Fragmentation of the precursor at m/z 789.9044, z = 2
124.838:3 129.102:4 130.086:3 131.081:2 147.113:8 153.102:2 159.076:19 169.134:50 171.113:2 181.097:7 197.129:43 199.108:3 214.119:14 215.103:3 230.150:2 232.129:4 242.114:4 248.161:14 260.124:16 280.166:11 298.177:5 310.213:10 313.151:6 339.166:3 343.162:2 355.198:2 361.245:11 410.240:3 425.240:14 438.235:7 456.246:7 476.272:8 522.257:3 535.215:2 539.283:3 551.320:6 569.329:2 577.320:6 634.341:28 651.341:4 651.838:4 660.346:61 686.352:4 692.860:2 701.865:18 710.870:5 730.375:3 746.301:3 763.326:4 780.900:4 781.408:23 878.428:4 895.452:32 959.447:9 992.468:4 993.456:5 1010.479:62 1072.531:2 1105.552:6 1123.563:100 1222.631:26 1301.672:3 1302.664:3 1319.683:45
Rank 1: TGTPVLDNFGTDLTK
Conf.: 0.99
Modified residues: none; Elemental formula: C69H111N17O25; Theoretical neutral mass: 1577.7937 Da; Explained intensity: 93%; Bonds covered: 13 of 14; Observed mass: 1577.794 Da; Residues whose order the peaks leave open: T1-G2
Fragment ions: 147.113 = y1, 248.161 = y2, 361.245 = y3, 476.272 = y4, 577.320 = y5, 634.341 = y6, 781.408 = y7, 895.452 = y8, 1010.479 = y9, 1123.563 = y10, 1222.631 = y11, 1319.683 = y12, 660.346 = y12^2+, 710.870 = y13^2+, 159.076 = b2, 260.124 = b3, 456.246 = b5, 569.329 = b6, 129.102 = y1-H2O, 130.086 = y1-NH3, 230.150 = y2-H2O, 878.428 = y8-NH3, 992.468 = y9-H2O, 993.456 = y9-NH3, 1105.552 = y10-H2O, 1301.672 = y12-H2O, 1302.664 = y12-NH3, 651.341 = y12-H2O^2+, 651.838 = y12-NH3^2+, 701.865 = y13-H2O^2+, 730.375 = y14-H2O^2+, 242.114 = b3-H2O, 339.166 = b4-H2O, 438.235 = b5-H2O, 551.320 = b6-H2O, 131.081 = a2, 232.129 = a3, 780.900 = precursor-H2O^2+, 169.134 = internal PV-CO, 171.113 = internal TP-CO, 181.097 = internal TP-H2O, 197.129 = internal PV, 199.108 = internal TP, 280.166 = internal TPV-H2O, 298.177 = internal TPV, 310.213 = internal PVL, 343.162 = internal LDN, 355.198 = internal GTPV, 425.240 = internal PVLD, 539.283 = internal PVLDN, 686.352 = internal PVLDNF

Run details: Species of origin: Prevotella intermedia ATCC 25611 = DSM 20706. Proteins were subjected to digestion with trypsin. The instrument in this experiment was Orbitrap Fusion Lumos; ions were fragmented by HCD.